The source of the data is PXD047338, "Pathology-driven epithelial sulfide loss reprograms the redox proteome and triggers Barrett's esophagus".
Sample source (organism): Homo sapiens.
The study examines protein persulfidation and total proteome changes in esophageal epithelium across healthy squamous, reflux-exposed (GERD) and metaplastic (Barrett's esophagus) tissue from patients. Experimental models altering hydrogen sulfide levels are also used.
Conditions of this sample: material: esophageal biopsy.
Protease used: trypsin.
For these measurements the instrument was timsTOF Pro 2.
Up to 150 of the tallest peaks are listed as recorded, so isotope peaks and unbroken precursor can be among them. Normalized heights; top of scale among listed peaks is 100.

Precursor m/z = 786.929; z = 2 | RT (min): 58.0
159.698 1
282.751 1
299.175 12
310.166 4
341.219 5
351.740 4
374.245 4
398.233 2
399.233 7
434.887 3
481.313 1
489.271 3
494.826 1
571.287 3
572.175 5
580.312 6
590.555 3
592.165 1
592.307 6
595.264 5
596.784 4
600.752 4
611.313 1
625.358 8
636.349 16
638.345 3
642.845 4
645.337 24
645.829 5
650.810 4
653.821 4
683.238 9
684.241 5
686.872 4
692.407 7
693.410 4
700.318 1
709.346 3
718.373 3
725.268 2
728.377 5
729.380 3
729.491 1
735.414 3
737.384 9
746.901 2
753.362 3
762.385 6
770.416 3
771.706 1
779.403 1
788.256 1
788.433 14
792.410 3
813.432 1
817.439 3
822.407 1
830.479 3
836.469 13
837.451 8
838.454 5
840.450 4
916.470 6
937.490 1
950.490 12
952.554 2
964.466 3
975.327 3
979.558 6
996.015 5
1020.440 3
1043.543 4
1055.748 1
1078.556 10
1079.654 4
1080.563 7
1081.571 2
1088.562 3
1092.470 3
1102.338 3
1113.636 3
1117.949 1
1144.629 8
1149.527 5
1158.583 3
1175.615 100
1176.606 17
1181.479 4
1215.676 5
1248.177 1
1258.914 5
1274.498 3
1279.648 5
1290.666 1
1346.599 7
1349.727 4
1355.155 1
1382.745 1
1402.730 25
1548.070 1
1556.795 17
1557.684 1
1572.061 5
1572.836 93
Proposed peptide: VALNPQNTVFDAKR, 0.99
Calculated mass: 1571.8420 Da | Explained intensity: 49% | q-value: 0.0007 | Precursor neutral mass: 1571.843 Da | Order not fixed by the main ion series: V1-A2, A12-R14
Marked peaks:
1175.62  y(10)
1572.84  prec
1402.73  y(12)
645.34  y(11) 2+
636.35  y(5)
836.47  y(7)
950.49  y(8)
1078.56  y(9)
737.38  b(7)
728.38  y(13)-H2O 2+
374.25  y(3)
1158.58  y(10)-NH3
489.27  y(4)
735.41  y(6)
718.37  y(6)-NH3
398.23  b(4)
937.49  b(9)